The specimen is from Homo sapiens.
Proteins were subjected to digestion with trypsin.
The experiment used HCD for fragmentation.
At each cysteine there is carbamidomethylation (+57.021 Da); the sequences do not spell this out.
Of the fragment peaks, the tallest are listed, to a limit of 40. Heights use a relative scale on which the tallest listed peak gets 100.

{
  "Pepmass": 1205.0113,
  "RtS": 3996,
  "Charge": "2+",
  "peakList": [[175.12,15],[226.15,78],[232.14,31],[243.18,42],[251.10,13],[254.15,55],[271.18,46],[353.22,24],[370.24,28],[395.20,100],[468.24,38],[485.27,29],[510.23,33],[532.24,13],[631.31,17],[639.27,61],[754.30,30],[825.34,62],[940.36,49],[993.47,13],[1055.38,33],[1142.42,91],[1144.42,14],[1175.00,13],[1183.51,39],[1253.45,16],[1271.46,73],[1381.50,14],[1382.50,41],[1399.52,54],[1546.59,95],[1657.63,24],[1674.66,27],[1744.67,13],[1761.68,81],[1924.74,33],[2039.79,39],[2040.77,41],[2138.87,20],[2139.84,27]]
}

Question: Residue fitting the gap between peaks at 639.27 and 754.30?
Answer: With a residue mass of 115.03, aspartate (D) matches the gap of 115.03.

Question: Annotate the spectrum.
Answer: 175.12 y1, 232.14 y2, 395.20 y3, 510.23 y4, 639.27 y5, 754.30 y6, 825.34 y7, 940.36 y8, 1055.38 y9, 1142.42 y10, 1271.46 y11, 1399.52 y12, 1546.59 y13, 1674.66 y14, 1761.68 y15, 1924.74 y16, 271.18 b2, 370.24 b3, 485.27 b4, 1253.45 y11-H2O, 1381.50 y12-H2O, 1382.50 y12-NH3, 1657.63 y14-NH3, 1744.67 y15-NH3, 254.15 b2-NH3, 353.22 b3-NH3, 468.24 b4-NH3, 631.31 b5-NH3, 993.47 b8-NH3, 243.18 a2, 251.10 int YS

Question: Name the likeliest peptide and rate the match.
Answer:
#1 [Carbamyl]-KVVDYSQFQESDDADEDYGR (confidence 99%)

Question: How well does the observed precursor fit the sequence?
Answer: Using the theoretical m/z of 1205.0093, one obtains an error of +1.7 ppm.

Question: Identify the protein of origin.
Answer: Nuclear ubiquitous casein and cyclin-dependent kinase substrate 1 (NUCKS1, Q9H1E3), residues 9 to 28.